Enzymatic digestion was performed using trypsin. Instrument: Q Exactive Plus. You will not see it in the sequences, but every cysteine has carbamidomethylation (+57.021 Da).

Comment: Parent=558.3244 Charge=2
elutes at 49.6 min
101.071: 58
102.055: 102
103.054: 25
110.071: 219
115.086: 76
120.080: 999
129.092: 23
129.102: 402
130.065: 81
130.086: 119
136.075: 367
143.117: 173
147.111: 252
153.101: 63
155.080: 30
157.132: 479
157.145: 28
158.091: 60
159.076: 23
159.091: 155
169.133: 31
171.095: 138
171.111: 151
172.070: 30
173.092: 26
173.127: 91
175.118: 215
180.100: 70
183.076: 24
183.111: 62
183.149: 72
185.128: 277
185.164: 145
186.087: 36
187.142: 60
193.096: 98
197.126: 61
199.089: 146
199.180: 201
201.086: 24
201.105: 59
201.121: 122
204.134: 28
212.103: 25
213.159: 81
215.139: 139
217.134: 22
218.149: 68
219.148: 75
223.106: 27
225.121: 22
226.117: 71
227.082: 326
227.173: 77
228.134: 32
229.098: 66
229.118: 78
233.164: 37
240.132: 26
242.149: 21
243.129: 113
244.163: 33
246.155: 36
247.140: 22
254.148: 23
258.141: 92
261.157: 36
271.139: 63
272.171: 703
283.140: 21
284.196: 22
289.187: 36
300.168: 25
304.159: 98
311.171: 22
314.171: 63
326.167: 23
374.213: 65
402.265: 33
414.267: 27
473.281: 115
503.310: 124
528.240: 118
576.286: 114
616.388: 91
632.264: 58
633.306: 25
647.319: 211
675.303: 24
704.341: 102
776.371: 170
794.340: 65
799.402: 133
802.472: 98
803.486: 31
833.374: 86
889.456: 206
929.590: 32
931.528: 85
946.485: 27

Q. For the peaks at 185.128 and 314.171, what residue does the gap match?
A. Between the peaks lies a gap of 129.043, matching glutamate (E), for which the residue mass is 129.043.

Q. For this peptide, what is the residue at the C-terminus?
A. The residue is lysine (K).

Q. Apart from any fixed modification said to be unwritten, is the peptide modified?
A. Modifications to report: none.

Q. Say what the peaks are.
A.
  102.055 Imm-E
  129.102 y1-H2O
  130.086 y1-NH3
  147.111 y1
  157.132 a2
  159.091 Imm-W
  185.128 b2
  201.121 y2-NH3
  218.149 y2
  289.187 y3
  314.171 b3
  402.265 y4
  503.310 y5
  616.388 y6
  802.472 y7
  931.528 y8

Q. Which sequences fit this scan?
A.
1) ALEWLTLAAK: 0.99

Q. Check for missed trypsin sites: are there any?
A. No missed cleavages.

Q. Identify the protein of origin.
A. ERAD-associated E3 ubiquitin-protein ligase component HRD3A (HRD3A, Q9LM25), residues 302 to 311 (shared; other genes: 3).

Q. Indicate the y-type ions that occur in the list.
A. y1, y2, y3, y4, y5, y6, y7 and y8.

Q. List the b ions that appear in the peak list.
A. b2 and b3.